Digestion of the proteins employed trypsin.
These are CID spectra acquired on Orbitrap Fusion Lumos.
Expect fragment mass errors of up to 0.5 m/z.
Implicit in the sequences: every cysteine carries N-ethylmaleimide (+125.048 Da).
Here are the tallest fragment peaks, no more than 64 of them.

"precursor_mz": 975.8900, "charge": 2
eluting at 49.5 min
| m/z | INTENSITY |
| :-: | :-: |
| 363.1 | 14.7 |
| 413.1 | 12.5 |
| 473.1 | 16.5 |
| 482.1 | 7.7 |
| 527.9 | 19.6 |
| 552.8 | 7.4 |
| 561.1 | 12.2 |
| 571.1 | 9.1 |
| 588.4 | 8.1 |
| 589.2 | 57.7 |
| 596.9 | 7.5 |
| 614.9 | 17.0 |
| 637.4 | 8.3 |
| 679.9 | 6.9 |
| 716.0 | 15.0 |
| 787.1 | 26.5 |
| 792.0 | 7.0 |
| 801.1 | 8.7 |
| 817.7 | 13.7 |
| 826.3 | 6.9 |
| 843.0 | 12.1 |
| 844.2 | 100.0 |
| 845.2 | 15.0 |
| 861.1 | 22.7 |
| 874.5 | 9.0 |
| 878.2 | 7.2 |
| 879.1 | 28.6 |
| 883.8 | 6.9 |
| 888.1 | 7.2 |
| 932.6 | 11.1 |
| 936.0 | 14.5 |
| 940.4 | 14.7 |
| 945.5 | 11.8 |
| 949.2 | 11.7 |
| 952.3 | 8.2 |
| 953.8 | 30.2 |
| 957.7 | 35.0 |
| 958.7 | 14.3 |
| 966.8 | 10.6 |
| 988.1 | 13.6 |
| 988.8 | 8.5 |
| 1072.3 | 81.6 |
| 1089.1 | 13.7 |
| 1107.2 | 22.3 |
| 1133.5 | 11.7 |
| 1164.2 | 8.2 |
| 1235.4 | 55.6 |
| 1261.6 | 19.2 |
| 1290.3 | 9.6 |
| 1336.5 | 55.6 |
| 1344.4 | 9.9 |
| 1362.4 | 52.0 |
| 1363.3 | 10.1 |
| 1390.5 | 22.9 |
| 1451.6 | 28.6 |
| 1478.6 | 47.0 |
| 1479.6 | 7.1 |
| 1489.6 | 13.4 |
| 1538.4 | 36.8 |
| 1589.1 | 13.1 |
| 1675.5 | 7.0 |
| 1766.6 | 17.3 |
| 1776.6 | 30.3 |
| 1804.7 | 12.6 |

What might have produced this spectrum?
SPCSDTYCGPTPESEK
Estimated confidence: 0.99
Alternative assignments: n/a

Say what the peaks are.
363.1 -> y3, 589.2 -> y5, 787.1 -> y7, 844.2 -> y8, 1072.3 -> y9, 1235.4 -> y10, 1336.5 -> y11, 1451.6 -> y12, 1538.4 -> y13, 1766.6 -> y14, 883.8 -> y14²⁺, 932.6 -> y15²⁺, 413.1 -> b3, 614.9 -> b5, 716.0 -> b6, 879.1 -> b7, 1107.2 -> b8, 1164.2 -> b9, 1362.4 -> b11, 1675.5 -> b14, 1804.7 -> b15, 571.1 -> y5-H2O, 826.3 -> y8-H2O, 482.1 -> b4-H2O, 596.9 -> b5-H2O, 861.1 -> b7-H2O, 1089.1 -> b8-H2O, 1344.4 -> b11-H2O, 966.8 -> p-H2O²⁺, 845.2 -> y8 isotope, 1363.3 -> b11 isotope

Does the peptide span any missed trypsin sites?
It has none.

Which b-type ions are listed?
b3, b5, b6, b7, b8, b9, b11, b14 and b15.

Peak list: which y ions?
y3, y5, y7, y8, y9, y10, y11, y12, y13, y14 and y15.